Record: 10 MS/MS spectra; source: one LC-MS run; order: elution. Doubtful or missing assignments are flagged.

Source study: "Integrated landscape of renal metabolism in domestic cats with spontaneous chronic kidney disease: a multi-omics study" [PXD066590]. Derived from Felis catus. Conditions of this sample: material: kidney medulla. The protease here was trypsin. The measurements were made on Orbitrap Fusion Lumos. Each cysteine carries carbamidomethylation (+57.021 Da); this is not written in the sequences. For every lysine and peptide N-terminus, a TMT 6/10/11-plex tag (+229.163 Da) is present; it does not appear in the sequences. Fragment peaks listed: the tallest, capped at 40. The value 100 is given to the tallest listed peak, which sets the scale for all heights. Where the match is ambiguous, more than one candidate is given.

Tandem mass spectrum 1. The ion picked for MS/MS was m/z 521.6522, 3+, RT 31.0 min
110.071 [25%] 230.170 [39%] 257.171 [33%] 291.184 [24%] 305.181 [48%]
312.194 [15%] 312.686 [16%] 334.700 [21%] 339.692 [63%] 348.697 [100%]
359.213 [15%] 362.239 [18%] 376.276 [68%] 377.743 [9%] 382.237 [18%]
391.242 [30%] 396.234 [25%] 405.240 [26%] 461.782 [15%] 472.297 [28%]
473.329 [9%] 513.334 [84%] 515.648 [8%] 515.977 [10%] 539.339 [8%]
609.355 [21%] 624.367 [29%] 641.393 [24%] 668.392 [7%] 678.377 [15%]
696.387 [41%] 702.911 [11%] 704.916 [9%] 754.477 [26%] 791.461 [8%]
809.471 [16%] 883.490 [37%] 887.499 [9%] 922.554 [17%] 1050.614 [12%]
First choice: EHLISLQHK - favoured, 70%
Assignments:
ion	m/z
y2	513.334
y1	376.276
b3²⁺	305.181
intact tag	230.170
y2²⁺	257.171
y3-NH3	624.367
b5²⁺	405.240
y4	754.477
b5-H2O²⁺	396.234
imm. H	110.071
y3	641.393
b3	609.355
b6	922.554
b5	809.471
y3-NH3²⁺	312.686
b6²⁺	461.782
b1	359.213
b7	1050.614
precursor-NH3³⁺	515.977
y4²⁺	377.743
precursor-H2O³⁺	515.648
b5-H2O	791.461

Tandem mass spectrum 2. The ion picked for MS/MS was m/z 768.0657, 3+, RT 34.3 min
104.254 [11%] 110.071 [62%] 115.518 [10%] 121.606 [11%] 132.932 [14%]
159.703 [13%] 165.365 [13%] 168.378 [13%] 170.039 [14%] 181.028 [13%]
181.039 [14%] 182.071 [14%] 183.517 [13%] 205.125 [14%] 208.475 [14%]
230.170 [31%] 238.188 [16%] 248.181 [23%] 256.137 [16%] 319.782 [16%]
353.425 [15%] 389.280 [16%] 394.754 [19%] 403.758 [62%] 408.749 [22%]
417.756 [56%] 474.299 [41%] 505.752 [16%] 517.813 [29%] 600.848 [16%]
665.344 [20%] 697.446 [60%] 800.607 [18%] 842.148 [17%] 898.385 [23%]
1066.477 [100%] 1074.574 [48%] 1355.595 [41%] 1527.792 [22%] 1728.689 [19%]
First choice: LLGPSHISTTPASSSNSSSSR - probable, 90%
Assignments:
ion	m/z
y11	1066.477
imm. H	110.071
b5	697.446
b6²⁺	417.756
y14	1355.595
b7²⁺	474.299
intact tag	230.170
b8²⁺	517.813
y9	898.385
b6-H2O²⁺	408.749

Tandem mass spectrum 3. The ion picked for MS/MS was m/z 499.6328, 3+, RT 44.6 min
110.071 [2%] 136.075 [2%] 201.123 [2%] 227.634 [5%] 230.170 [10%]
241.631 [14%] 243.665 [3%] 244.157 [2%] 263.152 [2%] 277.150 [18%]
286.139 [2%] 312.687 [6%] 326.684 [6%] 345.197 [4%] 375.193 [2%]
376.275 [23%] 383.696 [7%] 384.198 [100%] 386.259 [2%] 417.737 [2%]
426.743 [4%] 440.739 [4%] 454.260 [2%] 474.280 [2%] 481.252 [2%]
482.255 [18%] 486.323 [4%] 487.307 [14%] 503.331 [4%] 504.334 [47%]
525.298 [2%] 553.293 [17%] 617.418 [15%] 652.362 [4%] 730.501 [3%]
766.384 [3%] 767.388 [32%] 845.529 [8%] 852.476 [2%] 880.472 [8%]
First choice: DHAVDLIQK - secure, 99%
Assignments:
ion	m/z
b5²⁺	384.198
y2	504.334
b5	767.388
y1	376.275
b3²⁺	277.150
b2	482.255
b3	553.293
y3	617.418
b2²⁺	241.631
y2-NH3	487.307
intact tag	230.170
y5	845.529
b6	880.472
b4²⁺	326.684
b6²⁺	440.739
b1	345.197
b4	652.362
y2-H2O	486.323
y4	730.501
y2-NH3²⁺	244.157
a2	454.260
imm. H	110.071
a3	525.298
internal-AVD	286.139
a6	852.476
b5-H2O²⁺	375.193

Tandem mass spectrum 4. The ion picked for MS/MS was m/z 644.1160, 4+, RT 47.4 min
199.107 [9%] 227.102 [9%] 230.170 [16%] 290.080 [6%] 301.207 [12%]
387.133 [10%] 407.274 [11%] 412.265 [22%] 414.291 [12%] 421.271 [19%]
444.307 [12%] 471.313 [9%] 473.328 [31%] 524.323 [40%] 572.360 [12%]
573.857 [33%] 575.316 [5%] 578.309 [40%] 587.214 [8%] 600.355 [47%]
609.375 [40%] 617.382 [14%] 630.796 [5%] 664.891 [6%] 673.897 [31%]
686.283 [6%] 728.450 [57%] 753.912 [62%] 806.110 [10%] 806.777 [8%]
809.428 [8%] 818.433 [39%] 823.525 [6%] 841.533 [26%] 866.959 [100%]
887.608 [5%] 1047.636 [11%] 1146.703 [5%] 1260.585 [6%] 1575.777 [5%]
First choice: no confident match

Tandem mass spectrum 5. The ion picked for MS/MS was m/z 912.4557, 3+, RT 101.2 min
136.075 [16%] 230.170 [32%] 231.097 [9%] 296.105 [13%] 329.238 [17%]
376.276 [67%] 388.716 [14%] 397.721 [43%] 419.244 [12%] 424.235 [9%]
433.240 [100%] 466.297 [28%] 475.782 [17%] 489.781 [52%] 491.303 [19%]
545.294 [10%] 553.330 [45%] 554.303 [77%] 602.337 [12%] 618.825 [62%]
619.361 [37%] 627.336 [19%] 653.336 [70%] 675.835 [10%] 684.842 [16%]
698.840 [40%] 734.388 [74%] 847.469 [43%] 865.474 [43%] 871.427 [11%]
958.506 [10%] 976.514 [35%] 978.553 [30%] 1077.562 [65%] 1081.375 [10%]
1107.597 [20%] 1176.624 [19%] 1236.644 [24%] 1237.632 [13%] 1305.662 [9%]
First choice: VHSPSGALEECYVTEIDQDK - secure, 99%
Assignments:
ion	m/z
b7²⁺	433.240
b9²⁺	554.303
y4	734.388
y1	376.276
y7	1077.562
b10²⁺	618.825
b8²⁺	489.781
b3	553.330
y5	847.469
b7	865.474
b6²⁺	397.721
b11²⁺	698.840
y3	619.361
y6	976.514
intact tag	230.170
b8	978.553
b2	466.297
b10	1236.644
b9	1107.597
y2	491.303
y8	1176.624
b1	329.238
imm. Y	136.075
b6-H2O²⁺	388.716
y3-NH3	602.337
b14-H2O²⁺	871.427
y6-H2O	958.506
b9-H2O²⁺	545.294
y5²⁺	424.235
internal-TE	231.097

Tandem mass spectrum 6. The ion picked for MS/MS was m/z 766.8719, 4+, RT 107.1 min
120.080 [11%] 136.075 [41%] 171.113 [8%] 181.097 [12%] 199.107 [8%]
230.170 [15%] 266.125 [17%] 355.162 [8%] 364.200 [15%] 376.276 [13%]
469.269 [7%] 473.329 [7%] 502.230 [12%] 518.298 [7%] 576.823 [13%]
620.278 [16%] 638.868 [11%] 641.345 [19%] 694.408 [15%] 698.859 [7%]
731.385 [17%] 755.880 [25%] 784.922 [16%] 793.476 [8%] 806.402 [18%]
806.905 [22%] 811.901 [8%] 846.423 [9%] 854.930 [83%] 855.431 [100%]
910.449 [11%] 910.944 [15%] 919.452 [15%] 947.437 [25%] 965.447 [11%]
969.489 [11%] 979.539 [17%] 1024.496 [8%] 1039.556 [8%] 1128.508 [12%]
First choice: unidentified

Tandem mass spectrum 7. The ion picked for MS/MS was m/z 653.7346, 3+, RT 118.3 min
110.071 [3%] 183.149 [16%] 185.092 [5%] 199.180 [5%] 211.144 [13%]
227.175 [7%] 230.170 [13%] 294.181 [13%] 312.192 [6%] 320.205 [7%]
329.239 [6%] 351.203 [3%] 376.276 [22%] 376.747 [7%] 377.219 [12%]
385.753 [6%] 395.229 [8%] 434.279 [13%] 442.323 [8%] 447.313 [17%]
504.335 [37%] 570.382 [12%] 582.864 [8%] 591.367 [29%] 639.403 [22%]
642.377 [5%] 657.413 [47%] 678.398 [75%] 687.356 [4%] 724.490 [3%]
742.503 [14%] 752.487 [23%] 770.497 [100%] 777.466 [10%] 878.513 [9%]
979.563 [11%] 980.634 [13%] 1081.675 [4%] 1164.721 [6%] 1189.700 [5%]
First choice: VIQSIPITTVSSGAK - secure, 99%
Assignments:
ion	m/z
b5	770.497
y5	678.398
b4	657.413
y3	504.335
y4	591.367
b5-H2O	752.487
y1	376.276
b4-H2O	639.403
y2	447.313
internal-IP-CO	183.149
a5	742.503
internal-IP	211.144
intact tag	230.170
internal-PIT-H2O	294.181
b7	980.634
b3	570.382
y8	979.563
y6	777.466
y7	878.513
b2	442.323
b9-H2O	1164.721
internal-PIT	312.192
b1	329.239
y10	1189.700
b8	1081.675

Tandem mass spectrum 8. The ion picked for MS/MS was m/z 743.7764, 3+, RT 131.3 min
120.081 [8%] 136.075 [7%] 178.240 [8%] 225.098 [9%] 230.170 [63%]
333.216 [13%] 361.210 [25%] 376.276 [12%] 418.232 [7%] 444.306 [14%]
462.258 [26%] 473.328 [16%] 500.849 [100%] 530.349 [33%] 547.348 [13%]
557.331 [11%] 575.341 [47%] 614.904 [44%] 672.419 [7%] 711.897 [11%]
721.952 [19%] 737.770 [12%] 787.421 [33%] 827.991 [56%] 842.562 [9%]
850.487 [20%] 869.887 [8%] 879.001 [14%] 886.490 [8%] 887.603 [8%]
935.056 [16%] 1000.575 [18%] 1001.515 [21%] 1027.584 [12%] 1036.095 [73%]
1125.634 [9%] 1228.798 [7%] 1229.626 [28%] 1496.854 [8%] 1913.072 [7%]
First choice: MTLPDVDLDLKGPK - secure, 99%
Assignments:
ion	m/z
y5²⁺	500.849
intact tag	230.170
y11²⁺	827.991
b3	575.341
y7²⁺	614.904
b5	787.421
y3	530.349
b9	1229.626
b2	462.258
b1	361.210
b7	1001.515
b11²⁺	850.487
y9²⁺	721.952
y13²⁺	935.056
y2	473.328
y4²⁺	444.306
b12²⁺	879.001
a1	333.216
a3	547.348
precursor-H2O³⁺	737.770
y1	376.276
b3-H2O	557.331
b6	886.490
y4	887.603
y8²⁺	672.419
y7	1228.798

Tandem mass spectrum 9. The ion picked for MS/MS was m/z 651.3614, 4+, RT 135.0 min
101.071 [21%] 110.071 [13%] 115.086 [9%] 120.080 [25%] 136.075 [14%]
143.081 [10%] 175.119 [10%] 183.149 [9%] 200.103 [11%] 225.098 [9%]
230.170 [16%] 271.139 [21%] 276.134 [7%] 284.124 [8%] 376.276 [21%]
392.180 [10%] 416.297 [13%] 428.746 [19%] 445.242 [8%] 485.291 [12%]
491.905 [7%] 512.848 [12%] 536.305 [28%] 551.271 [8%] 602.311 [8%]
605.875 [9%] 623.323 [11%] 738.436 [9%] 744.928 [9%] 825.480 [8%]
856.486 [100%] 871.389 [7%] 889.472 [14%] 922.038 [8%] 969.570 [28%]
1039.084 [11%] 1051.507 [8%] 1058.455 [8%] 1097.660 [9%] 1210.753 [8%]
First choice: no peptide assigned

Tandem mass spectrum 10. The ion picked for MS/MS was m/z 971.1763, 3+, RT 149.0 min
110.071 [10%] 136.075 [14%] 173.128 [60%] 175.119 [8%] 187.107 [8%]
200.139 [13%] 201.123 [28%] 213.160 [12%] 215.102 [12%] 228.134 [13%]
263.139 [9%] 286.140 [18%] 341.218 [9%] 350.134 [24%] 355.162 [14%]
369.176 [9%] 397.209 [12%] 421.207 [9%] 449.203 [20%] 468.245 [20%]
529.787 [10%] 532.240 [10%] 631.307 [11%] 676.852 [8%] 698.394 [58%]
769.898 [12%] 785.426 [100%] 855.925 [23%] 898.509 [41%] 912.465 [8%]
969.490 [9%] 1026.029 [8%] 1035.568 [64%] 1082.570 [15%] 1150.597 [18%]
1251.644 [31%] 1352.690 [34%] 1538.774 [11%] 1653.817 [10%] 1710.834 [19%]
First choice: unidentified